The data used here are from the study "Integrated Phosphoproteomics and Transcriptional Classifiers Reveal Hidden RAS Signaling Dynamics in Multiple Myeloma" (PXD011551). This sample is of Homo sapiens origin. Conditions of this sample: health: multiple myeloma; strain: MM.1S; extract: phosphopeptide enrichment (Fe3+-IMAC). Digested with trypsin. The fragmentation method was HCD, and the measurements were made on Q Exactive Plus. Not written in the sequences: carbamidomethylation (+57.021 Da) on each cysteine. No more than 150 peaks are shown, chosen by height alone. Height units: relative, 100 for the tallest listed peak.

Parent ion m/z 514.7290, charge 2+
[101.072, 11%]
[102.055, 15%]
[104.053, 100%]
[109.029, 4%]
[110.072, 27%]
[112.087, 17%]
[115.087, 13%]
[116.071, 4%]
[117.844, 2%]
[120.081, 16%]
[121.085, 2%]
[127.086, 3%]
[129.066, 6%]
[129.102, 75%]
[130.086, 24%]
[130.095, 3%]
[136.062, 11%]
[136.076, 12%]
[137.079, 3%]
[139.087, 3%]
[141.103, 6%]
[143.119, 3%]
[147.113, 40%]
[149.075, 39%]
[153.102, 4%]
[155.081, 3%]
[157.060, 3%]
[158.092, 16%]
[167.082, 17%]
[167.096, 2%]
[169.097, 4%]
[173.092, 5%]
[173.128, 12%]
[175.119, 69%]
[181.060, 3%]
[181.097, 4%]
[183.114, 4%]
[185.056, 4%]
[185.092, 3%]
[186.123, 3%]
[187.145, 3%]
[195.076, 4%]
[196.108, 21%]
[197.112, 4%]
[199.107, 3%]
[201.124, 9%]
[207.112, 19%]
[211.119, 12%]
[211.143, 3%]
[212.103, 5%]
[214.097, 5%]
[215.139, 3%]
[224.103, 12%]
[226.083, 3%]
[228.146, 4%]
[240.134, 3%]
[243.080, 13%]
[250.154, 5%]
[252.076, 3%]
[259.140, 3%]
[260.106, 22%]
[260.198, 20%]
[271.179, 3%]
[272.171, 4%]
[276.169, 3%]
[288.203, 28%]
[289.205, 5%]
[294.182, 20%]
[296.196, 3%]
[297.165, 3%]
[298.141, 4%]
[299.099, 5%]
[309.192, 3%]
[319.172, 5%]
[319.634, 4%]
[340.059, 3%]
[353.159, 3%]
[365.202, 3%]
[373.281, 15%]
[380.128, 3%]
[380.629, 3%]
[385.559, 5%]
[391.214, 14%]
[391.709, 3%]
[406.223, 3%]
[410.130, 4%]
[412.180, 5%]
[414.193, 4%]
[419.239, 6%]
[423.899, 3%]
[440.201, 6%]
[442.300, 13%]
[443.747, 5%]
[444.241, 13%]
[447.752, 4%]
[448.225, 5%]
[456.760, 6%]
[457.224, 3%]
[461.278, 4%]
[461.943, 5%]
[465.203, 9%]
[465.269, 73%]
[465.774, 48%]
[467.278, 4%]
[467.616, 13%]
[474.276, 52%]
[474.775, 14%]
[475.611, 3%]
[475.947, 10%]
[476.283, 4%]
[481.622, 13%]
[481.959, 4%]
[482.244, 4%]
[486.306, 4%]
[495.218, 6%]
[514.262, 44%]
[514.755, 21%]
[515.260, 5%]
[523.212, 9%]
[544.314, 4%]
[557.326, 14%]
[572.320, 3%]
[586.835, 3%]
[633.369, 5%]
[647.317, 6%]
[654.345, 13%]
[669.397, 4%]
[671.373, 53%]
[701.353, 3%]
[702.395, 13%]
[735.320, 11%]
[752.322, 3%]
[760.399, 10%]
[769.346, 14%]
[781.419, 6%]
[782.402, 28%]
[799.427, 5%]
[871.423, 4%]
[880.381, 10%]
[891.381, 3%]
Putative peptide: MQNDS(+79.97)ILK - 0.99
PTMs: phosphorylation on S5
Chemical formula: C39H70N11O17PS
Theoretical neutral mass: 1027.4409 Da
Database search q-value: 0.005
Protein's organism: Homo sapiens
Precursor neutral mass: 1027.443 Da
Ion assignments:
mz,ion
101.072,immonium Q
104.053,immonium M
129.102,y1-H2O
130.086,y1-NH3
147.113,y1
243.080,b2-NH3
260.106,b2
260.198,y2
373.281,y3
440.201,y7-H2O^2
442.300,y4-H3PO4
557.326,y5-H3PO4
671.373,y6-H3PO4
752.322,y6-NH3
769.346,y6
799.427,y7-H3PO4
880.381,y7-NH3